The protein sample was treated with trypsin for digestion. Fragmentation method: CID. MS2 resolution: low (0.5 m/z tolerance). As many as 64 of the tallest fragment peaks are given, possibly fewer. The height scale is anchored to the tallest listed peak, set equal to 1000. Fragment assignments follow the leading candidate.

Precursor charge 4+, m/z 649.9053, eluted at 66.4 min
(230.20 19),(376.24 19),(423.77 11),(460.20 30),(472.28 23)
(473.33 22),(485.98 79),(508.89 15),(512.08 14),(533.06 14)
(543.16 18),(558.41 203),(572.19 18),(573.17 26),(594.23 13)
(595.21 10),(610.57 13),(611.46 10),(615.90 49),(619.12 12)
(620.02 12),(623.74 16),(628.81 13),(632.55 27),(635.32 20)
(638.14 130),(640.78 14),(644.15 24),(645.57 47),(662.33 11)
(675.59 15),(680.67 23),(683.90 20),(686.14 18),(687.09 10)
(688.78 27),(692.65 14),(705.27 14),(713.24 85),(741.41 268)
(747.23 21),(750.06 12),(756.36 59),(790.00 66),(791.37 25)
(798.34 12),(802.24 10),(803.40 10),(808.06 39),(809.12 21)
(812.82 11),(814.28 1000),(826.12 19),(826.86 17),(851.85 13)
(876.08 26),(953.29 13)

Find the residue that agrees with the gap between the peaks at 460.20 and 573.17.
The separation is 112.97, consistent with leucine or isoleucine (L/I) at residue mass 113.08.

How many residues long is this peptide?
Peptide length = 17 residues.

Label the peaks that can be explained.
460.20 = b2, 558.41 = y6²⁺, 573.17 = b3, 615.90 = y7²⁺, 638.14 = y13³⁺, 645.57 = precursor-H2O⁴⁺, 683.90 = b10²⁺, 713.24 = y15³⁺, 741.41 = b11²⁺, 814.28 = b5 or y11²⁺, 876.08 = b14²⁺

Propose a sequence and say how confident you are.
(+229.16)-TELLQRPGIEDVAVLK(+229.16)K(+229.16)
Match confidence: high, 99%

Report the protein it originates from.
Early endosome antigen 1 (Eea1, Q8BL66), residues 212 to 228.

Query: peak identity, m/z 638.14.
At m/z 638.14 the ion is y13³⁺, which denotes the last 13 residues (QRPGIEDVAVLKK), charge 3+.

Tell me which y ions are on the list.
y6, y7, y13 and y15.